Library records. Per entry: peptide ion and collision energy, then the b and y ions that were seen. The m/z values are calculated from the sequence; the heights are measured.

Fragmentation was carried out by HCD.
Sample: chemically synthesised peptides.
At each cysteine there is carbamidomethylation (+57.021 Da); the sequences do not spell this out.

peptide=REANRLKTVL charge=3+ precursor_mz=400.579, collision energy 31
132.102 <0.59> "y1";
231.170 <0.07> "y2";
286.151 <0.08> "b2";
314.170 <0.36> "b5^2+";
357.188 <0.04> "b3";
370.712 <0.10> "b6^2+";
434.759 <1.00> "b7^2+";
485.283 <0.44> "b8^2+";
534.817 <0.29> "b9^2+";
627.332 <0.03> "b5";
740.416 <0.04> "b6";
914.578 <0.02> "y8"

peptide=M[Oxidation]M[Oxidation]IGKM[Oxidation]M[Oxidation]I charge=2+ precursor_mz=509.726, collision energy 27
132.102 <0.05> "y1";
279.137 <0.16> "y2";
295.078 <0.80> "b2";
362.690 <0.03> "y6^2+";
370.661 <0.09> "b6^2+";
408.162 <0.30> "b3";
426.173 <0.17> "y3";
436.208 <0.10> "y7^2+";
444.178 <0.48> "b7^2+";
465.184 <0.04> "b4";
554.268 <0.08> "y4";
593.279 <0.18> "b5";
611.289 <1.00> "y5";
724.373 <0.79> "y6";
740.314 <0.11> "b6";
871.409 <0.10> "y7";
887.349 <0.03> "b7"

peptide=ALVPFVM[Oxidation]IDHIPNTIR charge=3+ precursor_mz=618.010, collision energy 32
175.119 <0.13> "y1";
185.128 <0.87> "b2";
284.197 <0.09> "b3";
288.203 <0.02> "y2";
300.677 <0.04> "y5^2+";
357.219 <0.02> "y6^2+";
503.294 <0.03> "y4";
600.346 <1.00> "y5";
613.322 <0.11> "y10^2+";
662.856 <0.19> "y11^2+";
713.430 <0.14> "y6";
736.390 <0.22> "y12^2+";
784.916 <0.80> "y13^2+";
834.451 <0.13> "y14^2+";
850.489 <0.26> "y7";
965.516 <0.16> "y8";
1078.600 <0.10> "y9";
1225.636 <0.03> "y10"

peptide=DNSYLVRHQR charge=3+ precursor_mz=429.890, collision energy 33
175.119 <0.20> "y1";
220.622 <0.01> "y3^2+";
230.077 <0.14> "b2";
298.672 <0.10> "y4^2+";
303.178 <0.05> "y2";
317.109 <0.02> "b3";
348.207 <0.34> "y5^2+";
404.749 <1.00> "y6^2+";
440.236 <0.13> "y3";
486.280 <0.47> "y7^2+";
529.796 <0.96> "y8^2+";
586.818 <0.10> "y9^2+";
596.338 <0.01> "y4";
695.406 <0.01> "y5";
808.490 <0.01> "y6"

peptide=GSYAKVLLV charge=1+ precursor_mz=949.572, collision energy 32
231.170 <0.02> "y2";
308.124 <0.36> "b3";
344.254 <0.01> "y3";
379.161 <0.56> "b4";
507.256 <0.19> "b5";
571.418 <0.08> "y5";
606.325 <1.00> "b6";
642.455 <0.02> "y6";
719.409 <0.59> "b7";
805.518 <0.01> "y7";
832.493 <0.29> "b8"

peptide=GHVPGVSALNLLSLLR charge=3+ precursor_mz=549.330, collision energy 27
294.156 <0.24> "b3";
353.188 <0.20> "b8^2+";
466.751 <0.19> "b10^2+";
488.319 <0.96> "y4";
523.293 <0.25> "b11^2+";
601.403 <1.00> "y5";
634.331 <0.16> "b7";
705.368 <0.41> "b8";
714.487 <0.36> "y6";
818.452 <0.18> "b9";
828.530 <0.56> "y7";
932.495 <0.43> "b10"

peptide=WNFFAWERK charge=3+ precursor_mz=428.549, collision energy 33
147.113 <0.04> "y1";
152.111 <0.06> "y2^2+";
216.632 <0.01> "y3^2+";
301.130 <0.14> "b2";
303.214 <0.26> "y2";
309.672 <0.16> "y4^2+";
345.190 <0.15> "y5^2+";
418.724 <0.19> "y6^2+";
432.257 <0.58> "y3";
448.198 <0.07> "b3";
492.259 <0.12> "y7^2+";
549.280 <0.07> "y8^2+";
569.267 <0.02> "b8^2+";
595.266 <0.01> "b4";
618.336 <0.97> "y4";
666.303 <0.01> "b5";
689.373 <1.00> "y5";
836.441 <0.57> "y6";
983.510 <0.02> "y7"

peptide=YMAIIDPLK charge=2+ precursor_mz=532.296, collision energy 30
147.113 <0.04> "y1";
260.197 <0.01> "y2";
295.111 <0.25> "b2";
349.726 <0.01> "y6^2+";
357.250 <0.39> "y3";
366.148 <0.14> "b3";
450.765 <0.01> "y8^2+";
472.277 <0.09> "y4";
479.232 <0.02> "b4";
585.361 <0.19> "y5";
698.445 <0.20> "y6";
769.482 <1.00> "y7";
900.522 <0.17> "y8"

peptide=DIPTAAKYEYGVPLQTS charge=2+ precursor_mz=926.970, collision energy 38
106.050 <0.45> "y1";
207.098 <0.23> "y2";
229.118 <0.44> "b2";
326.171 <0.08> "b3";
335.156 <0.44> "y3";
448.240 <0.11> "y4";
498.256 <0.18> "b5";
545.293 <1.00> "y5";
569.293 <0.13> "b6";
605.293 <0.05> "b11^2+";
860.451 <0.20> "b8";
989.494 <0.09> "b9";
1209.579 <0.06> "b11";
1308.647 <0.05> "b12"

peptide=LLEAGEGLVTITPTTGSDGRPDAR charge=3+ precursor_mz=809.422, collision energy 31
175.119 <0.07> "y1";
227.175 <0.64> "b2";
246.156 <1.00> "y2";
336.183 <0.05> "y6^2+";
356.218 <0.25> "b3";
427.255 <0.07> "b4";
458.236 <0.09> "y4";
465.723 <0.01> "y9^2+";
484.277 <0.04> "b5";
613.319 <0.04> "b6";
614.337 <0.01> "y5";
615.297 <0.20> "y12^2+";
665.821 <0.23> "y13^2+";
670.341 <0.08> "b7";
671.358 <0.25> "y6";
722.363 <0.17> "y14^2+";
772.887 <0.63> "y15^2+";
783.425 <0.05> "b8";
822.421 <0.57> "y16^2+";
878.963 <0.14> "y17^2+";
882.493 <0.02> "b9";
907.474 <0.39> "y18^2+";
971.995 <0.11> "y19^2+";
1000.506 <0.30> "y20^2+";
1036.024 <0.25> "y21^2+";
1100.546 <0.18> "y22^2+";
1229.587 <0.05> "y12";
1330.635 <0.03> "y13"